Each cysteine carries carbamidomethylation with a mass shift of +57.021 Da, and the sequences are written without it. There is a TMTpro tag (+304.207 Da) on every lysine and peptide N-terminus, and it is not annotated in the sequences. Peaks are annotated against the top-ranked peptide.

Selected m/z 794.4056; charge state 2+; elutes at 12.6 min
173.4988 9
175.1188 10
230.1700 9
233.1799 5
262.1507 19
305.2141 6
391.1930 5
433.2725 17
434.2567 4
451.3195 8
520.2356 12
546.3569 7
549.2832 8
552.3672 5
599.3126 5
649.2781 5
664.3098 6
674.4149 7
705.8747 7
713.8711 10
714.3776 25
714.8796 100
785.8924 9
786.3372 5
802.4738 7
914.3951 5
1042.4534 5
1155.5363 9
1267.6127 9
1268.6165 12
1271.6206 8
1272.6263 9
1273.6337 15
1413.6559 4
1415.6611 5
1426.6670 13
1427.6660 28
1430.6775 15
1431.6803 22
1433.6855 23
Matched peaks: 175.1188 y1 +R; 262.1507 y2 +S; 391.1930 y3 +E; 520.2356 y4 +E; 649.2781 y5 +E; 786.3372 y6 +H; 914.3951 y7 +Q; 1042.4534 y8 +Q; 1155.5363 y9 +L; 433.2725 b1 +Q; 546.3569 b2 +L; 674.4149 b3 +Q; 802.4738 b4 +Q; 599.3126 b7^2 +HEE; 785.8924 p-NH3^2; 305.2141 cleaved tag
Best candidate: QLQQHEEESR (firm)
Calculated monoisotopic mass: 1586.7973 Da; Precursor error: -0.4 ppm; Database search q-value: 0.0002

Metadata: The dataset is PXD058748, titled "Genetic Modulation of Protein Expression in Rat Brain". Organism of origin: Rattus norvegicus. Conditions of this sample: material: whole brain. The digesting enzyme was trypsin. These are HCD spectra acquired on Orbitrap Fusion.